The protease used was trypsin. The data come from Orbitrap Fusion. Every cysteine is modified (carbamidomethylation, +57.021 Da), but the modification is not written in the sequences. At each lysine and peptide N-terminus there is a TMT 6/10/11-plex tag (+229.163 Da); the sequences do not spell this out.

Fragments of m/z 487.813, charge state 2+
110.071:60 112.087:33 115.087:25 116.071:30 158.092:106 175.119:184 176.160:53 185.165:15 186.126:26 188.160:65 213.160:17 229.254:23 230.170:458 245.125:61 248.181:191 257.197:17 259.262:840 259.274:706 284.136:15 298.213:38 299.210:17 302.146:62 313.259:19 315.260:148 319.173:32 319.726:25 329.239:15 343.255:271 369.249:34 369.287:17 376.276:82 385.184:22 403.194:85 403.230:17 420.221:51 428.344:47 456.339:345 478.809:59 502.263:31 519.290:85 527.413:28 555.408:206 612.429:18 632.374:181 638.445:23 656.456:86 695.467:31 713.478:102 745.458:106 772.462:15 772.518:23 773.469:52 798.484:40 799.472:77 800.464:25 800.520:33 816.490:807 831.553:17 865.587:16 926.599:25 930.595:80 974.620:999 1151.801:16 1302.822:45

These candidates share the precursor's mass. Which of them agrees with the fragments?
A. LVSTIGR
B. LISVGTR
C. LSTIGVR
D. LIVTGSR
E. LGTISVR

D

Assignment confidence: 0.99
Assignments:
| m/z | ion |
|---|---|
| 175.119 | y1 +R |
| 319.173 | y3 +GS |
| 420.221 | y4 +T |
| 519.290 | y5 +V |
| 632.374 | y6 +I |
| 343.255 | b1 +L |
| 456.339 | b2 +I |
| 555.408 | b3 +V |
| 656.456 | b4 +T |
| 713.478 | b5 +G |
| 158.092 | y1-NH3 |
| 245.125 | y2-NH3 |
| 302.146 | y3-NH3 |
| 403.194 | y4-NH3 |
| 502.263 | y5-NH3 |
| 638.445 | b4-H2O |
| 695.467 | b5-H2O |
| 315.260 | a1 |
| 428.344 | a2 |
| 527.413 | a3 |
| 478.809 | p-H2O²⁺ |
| 974.620 | p |
| 112.087 | R-NH3 immonium |
| 230.170 | cleaved tag |